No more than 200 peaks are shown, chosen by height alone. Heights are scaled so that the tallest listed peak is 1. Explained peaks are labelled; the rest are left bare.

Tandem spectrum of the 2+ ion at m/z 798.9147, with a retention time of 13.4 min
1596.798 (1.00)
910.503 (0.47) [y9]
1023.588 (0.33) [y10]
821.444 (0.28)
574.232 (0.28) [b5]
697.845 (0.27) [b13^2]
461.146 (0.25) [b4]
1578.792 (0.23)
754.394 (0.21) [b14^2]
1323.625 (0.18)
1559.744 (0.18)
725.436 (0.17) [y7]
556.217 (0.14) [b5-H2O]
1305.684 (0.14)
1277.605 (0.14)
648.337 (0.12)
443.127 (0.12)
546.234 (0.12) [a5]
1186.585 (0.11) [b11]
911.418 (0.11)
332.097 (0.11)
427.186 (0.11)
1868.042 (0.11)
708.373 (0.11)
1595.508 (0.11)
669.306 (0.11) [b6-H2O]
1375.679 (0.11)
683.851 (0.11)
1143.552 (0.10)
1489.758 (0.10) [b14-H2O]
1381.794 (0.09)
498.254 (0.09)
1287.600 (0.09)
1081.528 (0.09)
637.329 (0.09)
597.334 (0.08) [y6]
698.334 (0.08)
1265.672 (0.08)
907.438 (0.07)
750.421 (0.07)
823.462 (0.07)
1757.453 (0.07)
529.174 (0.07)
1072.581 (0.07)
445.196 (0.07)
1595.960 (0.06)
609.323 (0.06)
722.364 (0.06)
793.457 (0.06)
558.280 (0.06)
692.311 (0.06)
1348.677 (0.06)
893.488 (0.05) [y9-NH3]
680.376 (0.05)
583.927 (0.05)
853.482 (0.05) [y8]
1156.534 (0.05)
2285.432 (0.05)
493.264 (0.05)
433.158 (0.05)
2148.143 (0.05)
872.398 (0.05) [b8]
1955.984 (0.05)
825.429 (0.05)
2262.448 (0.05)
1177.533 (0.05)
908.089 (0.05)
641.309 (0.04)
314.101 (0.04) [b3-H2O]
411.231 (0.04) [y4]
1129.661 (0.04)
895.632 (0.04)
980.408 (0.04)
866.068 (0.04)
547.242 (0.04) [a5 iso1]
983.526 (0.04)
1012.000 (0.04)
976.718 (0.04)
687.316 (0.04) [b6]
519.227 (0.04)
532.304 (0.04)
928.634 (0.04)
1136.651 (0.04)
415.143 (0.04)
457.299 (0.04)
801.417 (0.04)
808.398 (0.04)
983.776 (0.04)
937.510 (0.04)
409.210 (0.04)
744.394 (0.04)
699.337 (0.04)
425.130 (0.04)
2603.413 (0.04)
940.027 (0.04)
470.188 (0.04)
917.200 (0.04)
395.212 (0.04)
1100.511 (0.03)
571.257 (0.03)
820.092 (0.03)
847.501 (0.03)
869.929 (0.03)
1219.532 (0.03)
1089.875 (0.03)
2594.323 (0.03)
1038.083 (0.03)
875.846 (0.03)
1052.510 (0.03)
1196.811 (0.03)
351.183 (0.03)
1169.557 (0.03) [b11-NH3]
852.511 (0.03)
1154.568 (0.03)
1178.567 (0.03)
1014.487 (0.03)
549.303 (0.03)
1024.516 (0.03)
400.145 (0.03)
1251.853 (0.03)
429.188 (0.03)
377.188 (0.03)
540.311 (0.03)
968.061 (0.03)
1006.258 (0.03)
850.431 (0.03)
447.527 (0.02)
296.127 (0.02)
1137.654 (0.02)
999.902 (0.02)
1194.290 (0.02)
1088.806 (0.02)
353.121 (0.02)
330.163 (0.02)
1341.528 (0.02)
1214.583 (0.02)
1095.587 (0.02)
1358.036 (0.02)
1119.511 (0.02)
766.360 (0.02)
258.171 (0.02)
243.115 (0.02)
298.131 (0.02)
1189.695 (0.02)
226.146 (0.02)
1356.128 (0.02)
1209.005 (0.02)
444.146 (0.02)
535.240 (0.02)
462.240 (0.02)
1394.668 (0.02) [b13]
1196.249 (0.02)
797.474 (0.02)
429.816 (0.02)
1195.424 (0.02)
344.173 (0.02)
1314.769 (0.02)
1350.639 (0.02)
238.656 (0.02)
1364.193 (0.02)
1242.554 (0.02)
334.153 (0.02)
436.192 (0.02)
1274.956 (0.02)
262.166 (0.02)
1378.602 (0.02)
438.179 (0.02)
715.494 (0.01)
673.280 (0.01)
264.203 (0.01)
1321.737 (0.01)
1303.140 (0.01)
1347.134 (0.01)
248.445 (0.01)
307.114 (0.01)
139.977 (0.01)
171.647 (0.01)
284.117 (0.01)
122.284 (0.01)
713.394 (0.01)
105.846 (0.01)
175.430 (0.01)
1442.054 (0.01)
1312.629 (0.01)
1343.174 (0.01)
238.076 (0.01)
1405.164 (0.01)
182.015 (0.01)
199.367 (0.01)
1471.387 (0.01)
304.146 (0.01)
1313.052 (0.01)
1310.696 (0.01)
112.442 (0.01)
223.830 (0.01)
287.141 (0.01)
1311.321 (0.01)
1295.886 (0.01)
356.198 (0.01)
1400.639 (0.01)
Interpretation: ESDELIGQKVSHALA
Confidence: 99%
Modifications: none | Chemical formula: C68H113N19O25 | Theoretical neutral mass: 1595.8155 Da | Backbone bonds with an ion: 9 of 14 | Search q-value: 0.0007 | Protein match: Triosephosphate isomerase (Tpi1, P17751) | Location: 105-119 | Organism: Mus musculus | Observed mass: 1595.815 Da | Order not shown by the fragments: E1-E4, V10-S11, H12-A13

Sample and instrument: Sample source (organism): Mus musculus. Neuropeptides in the extracellular space of mouse primary somatosensory cortex were sampled in vivo with a membrane-free silicon nanodialysis probe and analysed by LC-MS (DDA-PASEF discovery, PRM-PASEF targeted). Somatosensory cortex tissue extracts were analysed by DDA to build a spectral library and to compare peptides with local mRNA expression. No protease step here; the peptides were measured undigested. Tandem mass spectra were obtained on timsTOF Pro.